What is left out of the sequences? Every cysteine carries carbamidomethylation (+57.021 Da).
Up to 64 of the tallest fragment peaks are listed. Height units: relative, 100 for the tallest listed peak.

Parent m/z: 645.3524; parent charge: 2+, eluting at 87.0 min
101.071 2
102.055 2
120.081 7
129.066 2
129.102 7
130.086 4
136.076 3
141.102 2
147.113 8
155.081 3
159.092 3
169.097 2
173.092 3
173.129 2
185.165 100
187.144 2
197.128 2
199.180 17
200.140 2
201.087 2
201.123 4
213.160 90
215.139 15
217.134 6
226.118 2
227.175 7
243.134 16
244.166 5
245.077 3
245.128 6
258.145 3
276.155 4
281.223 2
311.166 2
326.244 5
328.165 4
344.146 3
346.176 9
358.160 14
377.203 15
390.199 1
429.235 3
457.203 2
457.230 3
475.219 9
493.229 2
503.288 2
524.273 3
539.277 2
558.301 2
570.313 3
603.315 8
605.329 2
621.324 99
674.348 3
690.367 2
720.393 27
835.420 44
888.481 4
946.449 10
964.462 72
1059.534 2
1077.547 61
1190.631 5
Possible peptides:
#1 VLIEDVPFTEK (high, 99%)
Modifications: none
Chemical formula: C60H96N12O19
Intensity explained: 92%
Source protein: Ribonuclease kappa (RNASEK, Q6P5S7)
Location: 78-88
Taxon: Homo sapiens
Fragment matches: 102.06 [Imm-E], 120.08 [Imm-F], 129.10 [y1-H2O], 130.09 [y1-NH3], 147.11 [y1], 185.17 [a2], 197.13 [internal VP], 199.18 [internal LI-CO], 213.16 [b2], 215.14 [internal IE-CO], 217.13 [internal PF-CO], 227.18 [internal LI], 243.13 [internal IE], 245.08 [internal ED], 245.13 [internal PF], 258.15 [y2-H2O], 276.16 [y2], 311.17 [y5++], 326.24 [b3], 328.17 [internal PFT-H2O], 344.15 [internal EDV], 346.18 [internal PFT], 358.16 [internal IED], 377.20 [y3], 457.23 [internal IEDV], 475.22 [internal PFTE], 524.27 [y4], 539.28 [y9++], 570.31 [b5], 603.32 [y5-H2O], 621.32 [y5], 720.39 [y6], 835.42 [y7], 946.45 [y8-H2O], 964.46 [y8], 1059.53 [y9-H2O], 1077.55 [y9], 1190.63 [y10]

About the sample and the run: Species: Homo sapiens. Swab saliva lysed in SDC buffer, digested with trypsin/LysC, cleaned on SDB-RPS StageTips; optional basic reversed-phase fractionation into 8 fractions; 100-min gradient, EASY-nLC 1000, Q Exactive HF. For these spectra the fragmentation method was HCD.